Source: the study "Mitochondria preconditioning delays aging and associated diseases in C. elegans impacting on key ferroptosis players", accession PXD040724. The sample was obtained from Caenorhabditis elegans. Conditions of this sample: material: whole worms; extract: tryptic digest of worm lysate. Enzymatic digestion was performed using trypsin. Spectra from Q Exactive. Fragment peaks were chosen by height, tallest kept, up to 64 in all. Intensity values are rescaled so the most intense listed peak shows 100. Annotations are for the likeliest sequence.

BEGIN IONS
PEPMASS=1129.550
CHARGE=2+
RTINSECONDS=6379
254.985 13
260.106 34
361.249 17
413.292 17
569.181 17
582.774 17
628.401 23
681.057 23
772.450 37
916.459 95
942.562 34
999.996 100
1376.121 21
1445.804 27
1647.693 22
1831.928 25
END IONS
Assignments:
- 260.11: b(2)
- 361.25: y(3)
- 628.40: y(6)
- 772.45: y(8)
- 942.56: y(10)
- 1000.00: y(20)(2+)
First choice: VC(+57.02)PAPC(+57.02)EGAC(+57.02)TLGIGSPAVTIK 0.60
Precursor neutral mass: 2257.085 Da